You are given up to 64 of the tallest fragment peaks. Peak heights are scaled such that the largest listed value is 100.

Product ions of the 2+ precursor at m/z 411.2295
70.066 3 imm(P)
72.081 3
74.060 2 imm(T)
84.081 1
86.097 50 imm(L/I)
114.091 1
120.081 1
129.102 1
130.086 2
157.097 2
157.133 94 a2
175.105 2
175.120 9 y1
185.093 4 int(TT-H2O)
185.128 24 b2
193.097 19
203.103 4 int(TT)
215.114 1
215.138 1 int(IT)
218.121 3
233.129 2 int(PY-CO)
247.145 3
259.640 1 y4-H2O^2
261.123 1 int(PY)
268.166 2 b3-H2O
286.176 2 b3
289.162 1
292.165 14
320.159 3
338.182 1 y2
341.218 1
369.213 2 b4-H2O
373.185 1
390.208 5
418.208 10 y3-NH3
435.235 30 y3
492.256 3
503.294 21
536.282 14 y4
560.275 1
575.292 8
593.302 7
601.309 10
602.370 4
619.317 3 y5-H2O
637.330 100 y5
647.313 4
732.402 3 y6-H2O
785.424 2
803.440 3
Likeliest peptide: AITTPYR, almost certain, 99%
Mods: none
Molecular formula: C37H60N10O11
Monoisotopic mass: 820.4443 Da
Precursor mass error: +0.2 ppm
Bonds covered: 5 of 6
Protein: Pyruvate dehydrogenase E1 component (aceE, Q59637)
Cleavage: one end was not made by the enzyme
Order not shown by the fragments: A1-I2

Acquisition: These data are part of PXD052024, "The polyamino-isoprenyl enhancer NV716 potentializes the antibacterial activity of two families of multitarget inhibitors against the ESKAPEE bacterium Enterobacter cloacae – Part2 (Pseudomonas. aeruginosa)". Sample from Pseudomonas aeruginosa BWHPSA046. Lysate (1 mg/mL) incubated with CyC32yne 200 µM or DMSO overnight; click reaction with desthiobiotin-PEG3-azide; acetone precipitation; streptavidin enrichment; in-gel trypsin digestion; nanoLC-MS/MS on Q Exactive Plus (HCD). The sample: strain: PAO1; material: total cell lysate; extract: streptavidin enrichment of desthiobiotin-clicked proteins. Proteins were proteolysed with trypsin. Note that the instrument was Q Exactive Plus. Where isotope peaks gave a fragment's charge, it was converted to its singly charged m/z.